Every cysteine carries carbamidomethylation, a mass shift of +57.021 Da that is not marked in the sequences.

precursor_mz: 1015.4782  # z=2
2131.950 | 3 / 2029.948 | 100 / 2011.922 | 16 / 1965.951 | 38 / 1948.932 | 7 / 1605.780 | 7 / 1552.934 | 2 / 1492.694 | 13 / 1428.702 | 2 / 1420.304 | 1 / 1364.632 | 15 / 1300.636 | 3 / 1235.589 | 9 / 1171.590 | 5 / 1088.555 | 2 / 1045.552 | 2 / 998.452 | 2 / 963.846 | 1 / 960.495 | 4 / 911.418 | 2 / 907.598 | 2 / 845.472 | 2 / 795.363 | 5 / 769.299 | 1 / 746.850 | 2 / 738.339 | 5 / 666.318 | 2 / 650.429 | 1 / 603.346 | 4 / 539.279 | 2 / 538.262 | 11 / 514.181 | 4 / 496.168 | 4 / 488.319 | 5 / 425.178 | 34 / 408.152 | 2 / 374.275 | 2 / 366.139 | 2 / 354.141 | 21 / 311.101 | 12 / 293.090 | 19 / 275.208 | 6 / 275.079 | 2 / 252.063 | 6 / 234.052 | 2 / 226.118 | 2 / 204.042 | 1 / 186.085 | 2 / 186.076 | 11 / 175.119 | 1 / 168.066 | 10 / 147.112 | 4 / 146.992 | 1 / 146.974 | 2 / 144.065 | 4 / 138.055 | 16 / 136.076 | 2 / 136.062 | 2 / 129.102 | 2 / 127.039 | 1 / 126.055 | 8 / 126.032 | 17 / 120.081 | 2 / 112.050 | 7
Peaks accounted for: 147.11: y1 +K; 275.21: y2 +K; 374.28: y3 +V; 488.32: y4 +N; 603.35: y5 +D; 845.47: y7 +EL; 960.50: y8 +D; 1088.56: y9 +Q; 1235.59: y10 +M(ox); 1364.63: y11 +E; 1492.69: y12 +Q; 746.85: y12^2; 1605.78: y13 +L; 354.14: b3 +(pyro)-QNQ; 425.18: b4 +A; 538.26: b5 +L; 666.32: b6 +Q; 795.36: b7 +E; 129.10: y1-H2O; 1171.59: y10-CH4SO; 1300.64: y11-CH4SO; 1428.70: y12-CH4SO; 738.34: y12-NH3^2; 408.15: b4-NH3; 2029.95: parent
Plausible peptides:
  (pyro)-QNQALQEM(ox)QDELDNVKK [secure, 99%]
PTMs: cyclisation to pyroglutamate on the N-terminus and oxidation on M8
Elemental formula: C83H136N24O33S
Monoisotopic mass: 2028.9422 Da
Matched intensity: 55%
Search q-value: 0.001
Residues the ladder does not order: Q1-Q3, E11-L12

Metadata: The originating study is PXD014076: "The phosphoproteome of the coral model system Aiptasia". Sample: Exaiptasia diaphana. Sample details: material: whole anemones; extract: TiO2 phosphopeptide enrichment after high pH fractionation. The enzyme used for digestion was trypsin. Fragment m/z values are singly charged equivalents where a charge could be assigned, and as recorded otherwise.